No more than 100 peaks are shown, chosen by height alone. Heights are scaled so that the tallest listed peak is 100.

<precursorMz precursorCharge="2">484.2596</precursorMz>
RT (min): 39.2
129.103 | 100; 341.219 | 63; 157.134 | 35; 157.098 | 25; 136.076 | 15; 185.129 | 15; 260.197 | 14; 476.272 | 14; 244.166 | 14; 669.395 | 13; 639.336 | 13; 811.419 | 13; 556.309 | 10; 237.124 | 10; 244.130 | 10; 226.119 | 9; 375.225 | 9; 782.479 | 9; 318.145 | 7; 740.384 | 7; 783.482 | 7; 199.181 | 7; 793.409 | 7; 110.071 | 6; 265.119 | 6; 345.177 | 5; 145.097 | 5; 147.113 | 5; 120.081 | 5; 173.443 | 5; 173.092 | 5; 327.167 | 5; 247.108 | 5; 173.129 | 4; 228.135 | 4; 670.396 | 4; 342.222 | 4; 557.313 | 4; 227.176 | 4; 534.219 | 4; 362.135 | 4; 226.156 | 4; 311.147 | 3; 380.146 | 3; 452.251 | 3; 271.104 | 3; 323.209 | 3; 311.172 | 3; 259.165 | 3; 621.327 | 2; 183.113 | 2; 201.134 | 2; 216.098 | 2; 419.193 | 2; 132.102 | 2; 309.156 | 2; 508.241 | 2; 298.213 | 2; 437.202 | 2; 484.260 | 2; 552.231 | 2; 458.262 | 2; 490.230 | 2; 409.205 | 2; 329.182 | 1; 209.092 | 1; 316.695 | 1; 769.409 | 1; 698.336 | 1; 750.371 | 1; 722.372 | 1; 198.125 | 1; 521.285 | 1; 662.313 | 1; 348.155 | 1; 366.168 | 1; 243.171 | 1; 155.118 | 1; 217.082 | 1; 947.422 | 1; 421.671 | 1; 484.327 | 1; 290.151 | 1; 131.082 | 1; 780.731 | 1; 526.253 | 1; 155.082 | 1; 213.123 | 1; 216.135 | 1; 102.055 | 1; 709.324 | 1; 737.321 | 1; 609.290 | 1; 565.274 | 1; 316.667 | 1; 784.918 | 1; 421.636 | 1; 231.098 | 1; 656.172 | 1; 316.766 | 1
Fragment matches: 132.102 y1 +L | 260.197 y2 +K | 375.225 y3 +D | 476.272 y4 +T | 639.336 y5 +Y | 740.384 y6 +T | 811.419 y7 +A | 157.098 b2 +GV | 228.135 b3 +A | 329.182 b4 +T | 243.171 y2-NH3 | 458.262 y4-H2O | 621.327 y5-H2O | 722.372 y6-H2O | 793.409 y7-H2O | 311.172 b4-H2O | 129.103 a2 | 484.260 parent++ | 145.097 int AT-CO | 155.082 int AT-H2O | 173.092 int AT | 216.135 int DK-CO | 217.082 int TD | 237.124 int TY-CO | 244.130 int DK | 247.108 int TY-H2O | 265.119 int TY | 327.167 int TDK-H2O | 345.177 int TDK | 348.155 int TYT-H2O | 362.135 int YTD-H2O | 366.168 int TYT | 380.146 int YTD | 437.202 int ATYT | 508.241 int YTDK | 136.076 imm(Y)
Sequence: GVATYTDKL 99%
Mods: none
Formula: C43H70N10O15
Error: +2.5 ppm
Share of listed intensity explained: 50%
Bond coverage: 7 of 8
Species: Homo sapiens
Precursor neutral mass: 966.505 Da

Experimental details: Organism: Homo sapiens. HLA class I immunopeptidome of a patient-derived epithelioid mesothelioma cell line, explored to find candidate tumor antigens (cancer testis antigens, endogenous retrovirus-derived and modified peptides) for vaccines. HLA-I peptides were immunoprecipitated from one cell line and fractionated into 10 pooled RP-HPLC fractions, each analysed by LC-MS/MS. Digestion: none; peptides measured without protease treatment. Instrument for these spectra: Orbitrap Fusion.